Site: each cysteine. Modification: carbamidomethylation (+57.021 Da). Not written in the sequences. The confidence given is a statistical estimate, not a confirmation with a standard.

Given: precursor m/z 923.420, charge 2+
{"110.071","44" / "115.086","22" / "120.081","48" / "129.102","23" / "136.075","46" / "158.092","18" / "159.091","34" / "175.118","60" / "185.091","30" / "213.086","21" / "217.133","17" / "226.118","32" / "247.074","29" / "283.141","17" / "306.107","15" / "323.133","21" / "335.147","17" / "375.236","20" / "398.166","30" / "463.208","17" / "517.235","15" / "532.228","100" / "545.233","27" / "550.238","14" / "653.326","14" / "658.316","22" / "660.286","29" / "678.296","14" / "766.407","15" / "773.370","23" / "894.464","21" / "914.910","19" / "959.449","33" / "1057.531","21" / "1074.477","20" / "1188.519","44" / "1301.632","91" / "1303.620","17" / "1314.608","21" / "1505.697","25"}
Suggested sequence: DPQGFINDWLQS[-18.0106]QCR - 85%; anything else - 15%
Formula: C80H116N24O25S; Theoretical neutral mass: 1844.8264 Da; Cleavages seen: 13 of 14; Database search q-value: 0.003; Species: Homo sapiens; Neutral mass: 1844.825 Da; Residues the ladder does not order: D1-P2
Assigned peaks:
{"110.071","44" <?> / "115.086","22" <?> / "120.081","48" <immonium F> / "129.102","23" <?> / "136.075","46" <?> / "158.092","18" <y1-NH3+> / "159.091","34" <immonium W> / "175.118","60" <y1+> / "185.091","30" <a2+> / "213.086","21" <b2+> / "217.133","17" <?> / "226.118","32" <internal PQ> / "247.074","29" <?> / "283.141","17" <internal PQG> / "306.107","15" <?> / "323.133","21" <b3-H2O+> / "335.147","17" <y2+> / "375.236","20" <?> / "398.166","30" <b4+> / "463.208","17" <y3+> / "517.235","15" <?> / "532.228","100" <y4+> / "545.233","27" <b5+> / "550.238","14" <?> / "653.326","14" <?> / "658.316","22" <b6+> / "660.286","29" <y5+> / "678.296","14" <?> / "766.407","15" <?> / "773.370","23" <y6+> / "894.464","21" <?> / "914.910","19" <parent-NH3++> / "959.449","33" <y7+> / "1057.531","21" <?> / "1074.477","20" <y8+> / "1188.519","44" <y9+> / "1301.632","91" <?> / "1303.620","17" <?> / "1314.608","21" <b11+> / "1505.697","25" <y12+>}

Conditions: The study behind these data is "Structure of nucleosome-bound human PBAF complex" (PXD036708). Sample organism: Homo sapiens. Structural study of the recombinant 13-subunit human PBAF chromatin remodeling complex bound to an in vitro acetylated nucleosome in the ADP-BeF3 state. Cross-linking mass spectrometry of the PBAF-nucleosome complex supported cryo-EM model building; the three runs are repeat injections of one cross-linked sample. Experimental condition: strain: Expi293F; material: purified recombinant PBAF complex bound to acetylated nucleosome; treatment: DSS cross-linking with ADP-BeF3. The sample was digested using trypsin. Fragment spectra were generated by HCD and measured on Q Exactive.